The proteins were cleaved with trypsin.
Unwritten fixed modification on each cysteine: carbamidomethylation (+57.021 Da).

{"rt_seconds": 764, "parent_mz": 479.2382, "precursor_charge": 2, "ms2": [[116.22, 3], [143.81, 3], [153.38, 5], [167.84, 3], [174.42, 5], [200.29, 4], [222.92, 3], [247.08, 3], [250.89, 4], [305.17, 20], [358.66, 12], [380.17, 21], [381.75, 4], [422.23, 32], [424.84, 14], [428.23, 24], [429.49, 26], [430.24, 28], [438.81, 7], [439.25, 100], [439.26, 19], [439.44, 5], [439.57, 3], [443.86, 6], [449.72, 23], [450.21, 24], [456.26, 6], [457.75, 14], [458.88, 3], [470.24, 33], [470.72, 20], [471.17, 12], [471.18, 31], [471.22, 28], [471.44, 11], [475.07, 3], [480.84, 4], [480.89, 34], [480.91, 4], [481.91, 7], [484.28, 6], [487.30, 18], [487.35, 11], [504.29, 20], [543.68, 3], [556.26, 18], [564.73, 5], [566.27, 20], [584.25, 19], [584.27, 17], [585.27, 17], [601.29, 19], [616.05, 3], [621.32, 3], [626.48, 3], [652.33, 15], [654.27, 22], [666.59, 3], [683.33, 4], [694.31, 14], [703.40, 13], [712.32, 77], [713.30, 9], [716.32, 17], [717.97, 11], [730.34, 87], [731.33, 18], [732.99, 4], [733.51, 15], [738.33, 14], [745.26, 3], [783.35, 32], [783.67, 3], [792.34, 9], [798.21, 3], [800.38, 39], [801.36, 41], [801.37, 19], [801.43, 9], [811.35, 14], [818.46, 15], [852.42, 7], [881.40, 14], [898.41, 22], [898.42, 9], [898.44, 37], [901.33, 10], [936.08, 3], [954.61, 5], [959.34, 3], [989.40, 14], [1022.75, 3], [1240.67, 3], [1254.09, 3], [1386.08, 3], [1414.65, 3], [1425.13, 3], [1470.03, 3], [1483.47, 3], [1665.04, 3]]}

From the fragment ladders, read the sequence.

Precursor at m/z 479.2382 and 2+, hence neutral mass 956.462 Da.

y series from the C-terminal end, starting value H2O + H+ (19.018):
y(n) 487.30: +468.28 = a stretch that the mass alone does not identify
y(n) 730.34: +243.04 = Y(+79.97)
y(n) 801.36: +71.02 = A
Difference between MH+ and the last y ion: 156.11 = R

In the b series, reading runs from the N-terminus and begins at a proton (1.007):
b(n) 471.18: +470.17 = a stretch that the mass alone does not identify
b(n) 584.25: +113.07 = L/I
b(n) 712.32: +128.07 = Q
b(n) 783.35: +71.03 = A
Interval from the last b ion to the full peptide (MH+ less H2O): 156.11 = R

Calculated mass 956.459 Da; matched peptide RAY(+79.97)LQAR. Telling L from I takes more than these masses.

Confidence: almost certain, 98%
Labelled peaks:
730.34,y5
712.32,b5
801.36,y6
470.24,precursor-H2O++
783.35,b6
471.18,b3
430.24,precursor-H3PO4++
470.72,precursor-NH3++
584.25,b4
487.30,y4
556.26,a4
694.31,b5-H2O
713.30,y5-NH3